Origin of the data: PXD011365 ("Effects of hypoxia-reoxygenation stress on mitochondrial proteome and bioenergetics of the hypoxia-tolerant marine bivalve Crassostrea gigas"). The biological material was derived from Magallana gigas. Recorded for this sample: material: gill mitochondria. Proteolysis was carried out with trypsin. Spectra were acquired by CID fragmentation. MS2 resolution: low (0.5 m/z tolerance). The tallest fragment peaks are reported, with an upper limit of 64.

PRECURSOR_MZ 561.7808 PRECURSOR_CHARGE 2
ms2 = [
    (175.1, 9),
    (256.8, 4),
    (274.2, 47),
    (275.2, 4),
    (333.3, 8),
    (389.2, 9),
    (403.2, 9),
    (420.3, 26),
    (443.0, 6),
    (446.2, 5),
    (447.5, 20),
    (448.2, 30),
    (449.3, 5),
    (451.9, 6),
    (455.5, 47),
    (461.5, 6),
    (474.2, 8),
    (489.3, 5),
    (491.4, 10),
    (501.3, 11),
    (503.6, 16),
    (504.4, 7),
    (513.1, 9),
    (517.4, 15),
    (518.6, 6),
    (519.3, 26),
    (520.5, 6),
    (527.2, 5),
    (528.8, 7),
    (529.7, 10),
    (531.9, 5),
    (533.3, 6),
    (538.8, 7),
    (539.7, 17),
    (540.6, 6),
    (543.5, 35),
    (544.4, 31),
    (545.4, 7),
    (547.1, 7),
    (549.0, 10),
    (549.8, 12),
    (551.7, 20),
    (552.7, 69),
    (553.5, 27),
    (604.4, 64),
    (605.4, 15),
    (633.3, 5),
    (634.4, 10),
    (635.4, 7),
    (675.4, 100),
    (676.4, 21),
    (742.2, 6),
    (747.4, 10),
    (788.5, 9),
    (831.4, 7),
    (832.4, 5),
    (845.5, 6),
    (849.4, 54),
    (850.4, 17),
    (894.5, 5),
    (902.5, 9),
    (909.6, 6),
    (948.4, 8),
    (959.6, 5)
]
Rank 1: YGGGLASQDVR - secure, 99%
Modifications: none; Calculated mass: 1121.5465 Da; Share of listed intensity explained: 57%; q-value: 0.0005; Residues the ladder does not order: none
Ions assigned: 175.1 [y1+] | 274.2 [y2+] | 389.2 [y3+] | 517.4 [y4+] | 604.4 [y5+] | 675.4 [y6+] | 788.5 [y7+] | 845.5 [y8+] | 902.5 [y9+] | 451.9 [y9++] | 959.6 [y10+] | 448.2 [b5+] | 519.3 [b6+] | 849.4 [b9+] | 948.4 [b10+] | 501.3 [b6-H2O+] | 831.4 [b9-H2O+] | 420.3 [a5+] | 552.7 [prec-H2O++] | 449.3 [b5+ iso1] | 520.5 [b6+ iso1] | 605.4 [y5+ iso1] | 676.4 [y6+ iso1] | 850.4 [b9+ iso1]